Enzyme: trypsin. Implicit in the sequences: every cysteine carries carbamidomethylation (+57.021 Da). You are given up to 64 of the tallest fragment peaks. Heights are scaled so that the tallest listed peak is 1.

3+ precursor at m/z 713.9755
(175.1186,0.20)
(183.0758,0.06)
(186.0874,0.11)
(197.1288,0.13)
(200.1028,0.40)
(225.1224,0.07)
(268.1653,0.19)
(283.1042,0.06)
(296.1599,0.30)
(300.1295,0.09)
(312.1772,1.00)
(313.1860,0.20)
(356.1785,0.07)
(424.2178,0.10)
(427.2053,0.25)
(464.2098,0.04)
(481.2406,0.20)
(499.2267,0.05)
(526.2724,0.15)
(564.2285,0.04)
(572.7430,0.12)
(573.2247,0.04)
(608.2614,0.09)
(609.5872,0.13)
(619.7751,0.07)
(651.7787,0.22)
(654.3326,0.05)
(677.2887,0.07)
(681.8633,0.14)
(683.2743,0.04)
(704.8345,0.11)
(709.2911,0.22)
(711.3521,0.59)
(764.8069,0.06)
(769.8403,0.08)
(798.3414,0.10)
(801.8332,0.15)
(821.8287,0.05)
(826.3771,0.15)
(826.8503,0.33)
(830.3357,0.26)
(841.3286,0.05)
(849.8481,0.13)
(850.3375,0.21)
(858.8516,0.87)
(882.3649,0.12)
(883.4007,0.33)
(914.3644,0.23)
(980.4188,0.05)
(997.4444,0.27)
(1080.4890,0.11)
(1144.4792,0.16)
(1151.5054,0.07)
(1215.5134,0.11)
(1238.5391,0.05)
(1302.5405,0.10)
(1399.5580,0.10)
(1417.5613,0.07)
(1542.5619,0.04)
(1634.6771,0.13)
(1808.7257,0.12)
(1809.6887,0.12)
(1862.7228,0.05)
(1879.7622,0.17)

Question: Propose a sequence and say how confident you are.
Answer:
#1 (pyro)-QLAQGGGQDSAM(ox)NGDGQVDHR 0.99

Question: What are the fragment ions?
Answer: 175.1186 -> y1, 186.0874 -> int. QG, 197.1288 -> a2, 200.1028 -> int. AQ, 225.1224 -> b2, 268.1653 -> a3, 296.1599 -> b3, 300.1295 -> int. QGGG, 312.1772 -> y2, 313.1860 -> int. LAQ, 356.1785 -> y6 2+, 424.2178 -> b4, 427.2053 -> y3, 464.2098 -> b5-NH3, 481.2406 -> b5, 499.2267 -> y9 2+, 526.2724 -> y4, 564.2285 -> y10-NH3 2+, 572.7430 -> y10 2+, 608.2614 -> y11 2+, 619.7751 -> y12-CH4SO 2+, 651.7787 -> y12 2+, 654.3326 -> y5, 677.2887 -> y13-CH4SO 2+, 709.2911 -> y13 2+, 711.3521 -> y6, 764.8069 -> y14-NH3 2+, 798.3414 -> y16-CH4SO 2+, 801.8332 -> y15 2+, 821.8287 -> y16-NH3 2+, 826.3771 -> y7, 826.8503 -> y17-CH4SO 2+, 830.3357 -> y16 2+, 849.8481 -> y17-H2O 2+, 850.3375 -> y17-NH3 2+, 858.8516 -> y17 2+, 883.4007 -> y8, 914.3644 -> y18-NH3 2+, 980.4188 -> y9-NH3, 997.4444 -> y9, 1144.4792 -> y10, 1215.5134 -> y11, 1302.5405 -> y12, 1399.5580 -> y13-H2O, 1417.5613 -> y13

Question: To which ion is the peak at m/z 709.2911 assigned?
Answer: For m/z 709.2911, the assignment is y13 2+: the last 13 residues (DSAMNGDGQVDHR), charge 2+.